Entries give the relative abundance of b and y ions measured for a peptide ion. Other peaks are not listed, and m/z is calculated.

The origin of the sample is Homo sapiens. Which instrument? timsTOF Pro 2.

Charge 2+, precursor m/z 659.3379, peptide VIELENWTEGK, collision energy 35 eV
picco 333.177: 241 (y3)
picco 342.202: 494 (b3)
picco 434.225: 657 (y4)
picco 455.286: 783 (b4)
picco 584.329: 452 (b5)
picco 620.304: 717 (y5)
picco 698.372: 536 (b6)
picco 734.347: 958 (y6)
picco 863.389: 1000 (y7)
picco 884.451: 337 (b7)
picco 976.473: 946 (y8)
picco 1105.516: 729 (y9)
picco 1114.542: 374 (b9)
picco 1171.563: 668 (b10)
picco 1218.600: 470 (y10)

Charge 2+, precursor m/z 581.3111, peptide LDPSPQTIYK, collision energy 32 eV
picco 423.260: 324 (y3)
picco 524.308: 288 (y4)
picco 652.366: 261 (y5)
picco 739.362: 313 (b7)
picco 749.419: 1000 (y6)
picco 836.451: 432 (y7)
picco 933.504: 865 (y8)
picco 1048.531: 196 (y9)

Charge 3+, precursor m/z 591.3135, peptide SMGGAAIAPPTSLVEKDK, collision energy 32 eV
picco 219.080: 277 (b2)
picco 276.101: 290 (b3)
picco 390.235: 166 (y3)
picco 404.160: 165 (b5)
picco 475.197: 353 (b6)
picco 508.785: 269 (y9^2+)
picco 519.277: 328 (y4)
picco 557.311: 1000 (y10^2+)
picco 588.281: 438 (b7)
picco 592.830: 495 (y11^2+)
picco 618.346: 309 (y5)
picco 649.372: 301 (y12^2+)
picco 659.318: 191 (b8)
picco 684.890: 135 (y13^2+)
picco 720.409: 174 (y14^2+)
picco 731.430: 274 (y6)
picco 748.920: 304 (y15^2+)
picco 777.430: 210 (y16^2+)
picco 813.414: 174 (b17^2+)
picco 818.462: 302 (y7)
picco 919.509: 239 (y8)
picco 1016.562: 400 (y9)
picco 1041.503: 112 (b12)
picco 1113.615: 84 (y10)
picco 1184.652: 169 (y11)
picco 1297.736: 106 (y12)

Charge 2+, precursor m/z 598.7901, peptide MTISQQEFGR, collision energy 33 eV
picco 379.209: 496 (y3)
picco 433.212: 330 (b4)
picco 508.251: 504 (y4)
picco 561.270: 448 (b5)
picco 636.310: 712 (y5)
picco 689.329: 156 (b6)
picco 764.369: 366 (y6)
picco 851.401: 1000 (y7)
picco 964.485: 601 (y8)
picco 1065.532: 321 (y9)

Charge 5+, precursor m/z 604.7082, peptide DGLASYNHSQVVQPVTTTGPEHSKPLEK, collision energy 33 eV
picco 286.140: 873 (b3)
picco 357.177: 527 (b4)
picco 444.209: 493 (b5)
picco 486.292: 571 (y4)
picco 532.790: 595 (y9^2+)
picco 537.236: 678 (b10^2+)
picco 561.301: 727 (y10^2+)
picco 611.825: 732 (y11^2+)
picco 614.387: 780 (y5)
picco 636.304: 200 (b12^2+)
picco 662.349: 546 (y12^2+)
picco 701.419: 527 (y6)
picco 712.873: 1000 (y13^2+)
picco 748.860: 795 (b14^2+)
picco 762.407: 424 (y14^2+)
picco 810.933: 566 (y15^2+)
picco 924.497: 912 (y17^2+)
picco 945.406: 581 (b9)
picco 967.521: 419 (y8)
picco 1064.573: 298 (y9)
picco 1073.465: 615 (b10)
picco 1172.533: 527 (b11)
picco 1222.643: 581 (y11)

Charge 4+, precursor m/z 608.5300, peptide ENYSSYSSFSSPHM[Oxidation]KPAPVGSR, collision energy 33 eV
picco 342.195: 838 (y7^2+)
picco 407.156: 333 (b3)
picco 494.188: 412 (b4)
picco 515.294: 565 (y5)
picco 586.331: 315 (y6)
picco 596.816: 588 (y11^2+)
picco 683.383: 685 (y7)
picco 683.848: 491 (y13^2+)
picco 757.383: 773 (y14^2+)
picco 811.478: 454 (y8)
picco 844.415: 1000 (y16^2+)
picco 925.946: 194 (y17^2+)
picco 1095.573: 292 (y10)

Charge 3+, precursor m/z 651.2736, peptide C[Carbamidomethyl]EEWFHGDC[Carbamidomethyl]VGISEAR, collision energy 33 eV
picco 246.156: 540 (y2)
picco 290.081: 466 (b2)
picco 375.199: 382 (y3)
picco 419.123: 396 (b3)
picco 446.221: 517 (y8^2+)
picco 462.231: 680 (y4)
picco 473.679: 449 (b7^2+)
picco 575.315: 334 (y5)
picco 600.775: 320 (y11^2+)
picco 605.202: 250 (b4)
picco 611.208: 320 (b9^2+)
picco 632.336: 1000 (y6)
picco 674.309: 652 (y12^2+)
picco 731.405: 351 (y7)
picco 752.271: 537 (b5)
picco 767.349: 438 (y13^2+)
picco 831.870: 500 (y14^2+)
picco 891.435: 444 (y8)
picco 896.391: 559 (y15^2+)
picco 1006.462: 219 (y9)
picco 1063.484: 396 (y10)
picco 1200.543: 197 (y11)
picco 1221.409: 146 (b9)
picco 1320.477: 289 (b10)
picco 1377.499: 157 (b11)

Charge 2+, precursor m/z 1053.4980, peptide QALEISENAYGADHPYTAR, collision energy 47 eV
picco 442.230: 1000 (b4)
picco 607.320: 928 (y5)
picco 744.379: 768 (y6)
picco 1150.528: 80 (y10)
picco 1362.617: 392 (b13)

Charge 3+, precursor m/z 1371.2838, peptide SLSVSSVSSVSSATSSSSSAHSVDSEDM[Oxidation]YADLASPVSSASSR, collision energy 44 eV
picco 387.224: 1000 (b4)
picco 474.256: 856 (b5)
picco 594.284: 505 (y6)
picco 790.405: 371 (y8)
picco 944.915: 881 (y18^2+)
picco 948.474: 356 (y10)
picco 1051.963: 812 (y20^2+)
picco 1220.552: 411 (b26^2+)

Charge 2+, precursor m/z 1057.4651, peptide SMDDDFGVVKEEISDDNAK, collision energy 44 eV
picco 564.161: 1000 (b5)
picco 867.319: 800 (b8)
picco 966.387: 631 (b9)
picco 1020.448: 700 (y9)
picco 1148.543: 731 (y10)
picco 1223.525: 192 (b11)
picco 1346.680: 77 (y12)
picco 1465.651: 431 (b13)

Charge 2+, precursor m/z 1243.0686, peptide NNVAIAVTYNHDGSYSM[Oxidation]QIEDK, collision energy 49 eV
picco 504.266: 603 (y4)
picco 512.283: 544 (b5)
picco 583.320: 550 (b6)
picco 682.388: 1000 (b7)
picco 866.392: 275 (y7)

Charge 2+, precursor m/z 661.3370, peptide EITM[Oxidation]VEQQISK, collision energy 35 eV
picco 234.145: 875 (y2)
picco 344.182: 400 (b3)
picco 347.229: 627 (y3)
picco 475.287: 408 (y4)
picco 491.217: 459 (b4)
picco 590.285: 518 (b5)
picco 603.346: 800 (y5)
picco 719.328: 412 (b6)
picco 732.389: 643 (y6)
picco 831.457: 1000 (y7)
picco 847.387: 479 (b7)
picco 975.445: 337 (b8)
picco 978.492: 369 (y8)
picco 1079.540: 298 (y9)

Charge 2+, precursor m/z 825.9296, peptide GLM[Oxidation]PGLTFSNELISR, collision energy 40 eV
picco 262.151: 615 (y2)
picco 318.148: 1000 (b3)
picco 617.362: 539 (y5)
picco 686.354: 854 (b7)
picco 818.437: 658 (y7)
picco 965.505: 872 (y8)
picco 1333.711: 863 (y12)

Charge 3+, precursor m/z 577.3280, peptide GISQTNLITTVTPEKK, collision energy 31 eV
picco 258.145: 472 (b3)
picco 275.208: 379 (y2)
picco 401.737: 133 (y7^2+)
picco 487.251: 51 (b5)
picco 501.303: 900 (y4)
picco 508.803: 456 (y9^2+)
picco 601.294: 302 (b6)
picco 602.351: 349 (y5)
picco 622.366: 408 (y11^2+)
picco 672.890: 351 (y12^2+)
picco 701.419: 313 (y6)
picco 714.378: 305 (b7)
picco 780.436: 1000 (y14^2+)
picco 792.436: 167 (b15^2+)
picco 802.467: 413 (y7)
picco 903.515: 851 (y8)
picco 1016.599: 190 (y9)
picco 1129.683: 264 (y10)
picco 1243.726: 490 (y11)
picco 1344.773: 210 (y12)